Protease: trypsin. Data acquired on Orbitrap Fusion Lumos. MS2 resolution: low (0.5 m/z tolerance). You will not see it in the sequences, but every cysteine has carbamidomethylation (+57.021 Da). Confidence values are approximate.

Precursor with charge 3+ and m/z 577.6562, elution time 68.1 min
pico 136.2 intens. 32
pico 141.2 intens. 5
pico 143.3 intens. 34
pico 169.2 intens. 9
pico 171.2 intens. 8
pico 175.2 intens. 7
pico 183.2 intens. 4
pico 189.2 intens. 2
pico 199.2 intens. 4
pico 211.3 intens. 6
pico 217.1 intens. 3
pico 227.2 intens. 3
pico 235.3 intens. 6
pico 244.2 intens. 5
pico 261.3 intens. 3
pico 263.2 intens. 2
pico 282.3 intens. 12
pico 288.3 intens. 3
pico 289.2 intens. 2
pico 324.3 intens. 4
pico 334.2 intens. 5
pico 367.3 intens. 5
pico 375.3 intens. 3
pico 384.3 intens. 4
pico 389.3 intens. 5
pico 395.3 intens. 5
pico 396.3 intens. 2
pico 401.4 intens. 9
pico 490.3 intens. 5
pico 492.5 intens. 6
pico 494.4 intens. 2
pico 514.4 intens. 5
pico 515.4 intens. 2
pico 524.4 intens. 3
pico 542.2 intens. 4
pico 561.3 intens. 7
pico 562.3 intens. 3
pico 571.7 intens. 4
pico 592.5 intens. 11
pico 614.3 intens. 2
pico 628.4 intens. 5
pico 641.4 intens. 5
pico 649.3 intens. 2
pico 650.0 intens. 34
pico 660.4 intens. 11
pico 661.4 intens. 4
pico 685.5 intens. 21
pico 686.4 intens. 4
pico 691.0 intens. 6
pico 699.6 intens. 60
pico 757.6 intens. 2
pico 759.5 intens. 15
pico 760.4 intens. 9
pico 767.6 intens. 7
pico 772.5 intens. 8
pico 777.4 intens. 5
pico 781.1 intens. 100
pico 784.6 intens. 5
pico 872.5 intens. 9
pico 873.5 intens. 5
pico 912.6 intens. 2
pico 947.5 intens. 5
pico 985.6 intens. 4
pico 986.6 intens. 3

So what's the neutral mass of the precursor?
1729.947 Da, calculated as (m/z − 1.00728) × 3.

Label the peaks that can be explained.
175.2: y1 +R
288.3: y2 +I
628.4: y5 +NIL
685.5: y6 +G
784.6: y7 +V
912.6: y8 +Q
592.5: y10(2+) +RD
650.0: y11(2+) +D
699.6: y12(2+) +V
781.1: y13(2+) +Y
171.2: b2 +GL
334.2: b3 +Y
947.5: b8
143.3: a2
401.4: y3 or b7-H2O(2+)
136.2: immonium Y

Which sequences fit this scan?
GLYVDRDQVGNILIR
Match confidence: 99%